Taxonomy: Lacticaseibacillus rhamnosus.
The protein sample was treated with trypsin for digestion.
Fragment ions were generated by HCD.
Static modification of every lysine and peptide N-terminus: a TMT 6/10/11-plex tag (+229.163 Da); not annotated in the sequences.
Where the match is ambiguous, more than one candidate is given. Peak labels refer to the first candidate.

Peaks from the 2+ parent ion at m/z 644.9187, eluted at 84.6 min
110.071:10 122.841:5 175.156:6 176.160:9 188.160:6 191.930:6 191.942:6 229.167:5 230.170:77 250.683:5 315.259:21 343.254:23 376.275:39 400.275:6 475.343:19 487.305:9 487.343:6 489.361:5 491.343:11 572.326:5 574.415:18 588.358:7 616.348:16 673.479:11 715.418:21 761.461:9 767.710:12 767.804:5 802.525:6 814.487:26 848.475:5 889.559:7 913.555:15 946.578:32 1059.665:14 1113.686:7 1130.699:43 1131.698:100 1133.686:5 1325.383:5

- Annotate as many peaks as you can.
  - y1, 376.275
- y2, 475.343
- y3, 574.415
- y4, 673.479
- y5, 802.525
- y6, 889.559
- y7, 946.578
- b1, 343.254
- b2, 400.275
- b3, 487.305
- b4, 616.348
- b5, 715.418
- b6, 814.487
- b7, 913.555
- a1, 315.259
- a4, 588.358
- intact tag, 230.170

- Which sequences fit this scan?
  * IGSEVVVK (confidence 99%)

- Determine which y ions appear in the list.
  y1, y2, y3, y4, y5, y6 and y7.